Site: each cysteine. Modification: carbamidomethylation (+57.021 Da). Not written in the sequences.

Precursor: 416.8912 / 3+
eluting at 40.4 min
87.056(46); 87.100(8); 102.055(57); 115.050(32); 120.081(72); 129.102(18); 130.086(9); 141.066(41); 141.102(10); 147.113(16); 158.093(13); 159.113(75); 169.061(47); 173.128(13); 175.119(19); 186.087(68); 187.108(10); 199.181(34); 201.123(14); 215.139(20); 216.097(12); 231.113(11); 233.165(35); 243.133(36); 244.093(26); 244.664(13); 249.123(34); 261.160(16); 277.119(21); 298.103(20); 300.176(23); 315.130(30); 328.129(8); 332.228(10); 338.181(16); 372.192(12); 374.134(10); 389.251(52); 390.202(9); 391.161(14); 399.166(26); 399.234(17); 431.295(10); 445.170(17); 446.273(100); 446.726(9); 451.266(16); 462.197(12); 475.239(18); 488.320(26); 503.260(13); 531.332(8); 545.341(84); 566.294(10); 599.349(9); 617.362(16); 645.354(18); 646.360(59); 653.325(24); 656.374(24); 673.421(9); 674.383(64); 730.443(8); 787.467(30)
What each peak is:
mz,ion
147.113,y1
389.251,y2
446.273,y3
545.341,y4
674.383,y5
787.467,y6
186.087,b2
315.130,b3
462.197,b4
129.102,y1-H2O
130.086,y1-NH3
656.374,y5-H2O
169.061,b2-NH3
298.103,b3-NH3
445.170,b4-NH3
158.093,a2
372.192,internal EFL-H2O
390.202,internal EFL
391.161,internal NEF
399.234,internal VGK[GG]
87.056,immonium N
102.055,immonium E
120.081,immonium F
Proposed peptide: ANEFLEVGK[GG]K - 99%
Modifications: a diglycine remnant of ubiquitin on K9
Molecular formula: C55H89N15O18
Theoretical neutral mass: 1247.6510 Da
Precursor error: +0.6 ppm
Intensity explained: 50%
Bonds covered: 8 of 9
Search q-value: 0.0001
Source protein: Eukaryotic translation initiation factor 3 subunit A (Eif3a, P23116)
Protein positions: 15-24
Stretches of unproven order: A1-N2

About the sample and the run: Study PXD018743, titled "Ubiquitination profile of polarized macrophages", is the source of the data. Source species: Mus musculus. Sample details: material: macrophages; treatment: vehicle (PBS); extract: K-ε-GG ubiquitin remnant peptide enrichment. Proteins were digested with trypsin. Fragmentation was carried out by HCD, with Q Exactive as the instrument.